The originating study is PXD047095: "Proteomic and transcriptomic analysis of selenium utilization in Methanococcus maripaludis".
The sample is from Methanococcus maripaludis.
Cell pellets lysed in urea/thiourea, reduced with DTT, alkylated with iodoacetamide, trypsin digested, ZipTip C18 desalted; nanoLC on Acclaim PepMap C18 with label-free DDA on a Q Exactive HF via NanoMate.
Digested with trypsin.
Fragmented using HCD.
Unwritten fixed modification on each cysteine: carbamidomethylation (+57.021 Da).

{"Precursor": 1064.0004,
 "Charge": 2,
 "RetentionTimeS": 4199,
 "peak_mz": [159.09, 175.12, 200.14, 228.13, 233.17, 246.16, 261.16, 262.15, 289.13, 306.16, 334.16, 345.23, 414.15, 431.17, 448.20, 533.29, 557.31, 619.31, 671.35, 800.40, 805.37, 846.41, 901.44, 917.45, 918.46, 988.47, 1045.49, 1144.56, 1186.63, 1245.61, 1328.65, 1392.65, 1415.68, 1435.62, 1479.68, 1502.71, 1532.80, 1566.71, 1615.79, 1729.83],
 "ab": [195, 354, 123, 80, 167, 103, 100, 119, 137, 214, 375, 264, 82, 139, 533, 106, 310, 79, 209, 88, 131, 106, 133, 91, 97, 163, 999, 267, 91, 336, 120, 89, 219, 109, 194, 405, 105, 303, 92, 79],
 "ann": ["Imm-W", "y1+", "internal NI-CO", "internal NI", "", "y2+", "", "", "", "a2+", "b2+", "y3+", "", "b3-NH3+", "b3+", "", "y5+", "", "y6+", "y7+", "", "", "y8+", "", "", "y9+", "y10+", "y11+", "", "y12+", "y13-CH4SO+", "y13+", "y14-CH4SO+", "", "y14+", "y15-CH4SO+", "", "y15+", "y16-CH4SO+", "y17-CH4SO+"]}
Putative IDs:
1. WFNISSM(+15.99)TVGSTENPDVAR, 99%
Chemical formula: C91H139N25O32S
Calculated monoisotopic mass: 2125.9739 Da
Explained intensity: 81%
Cleavages seen: 16 of 18
Neutral mass: 2125.986 Da
Residues the ladder does not order: W1-F2, P15-D16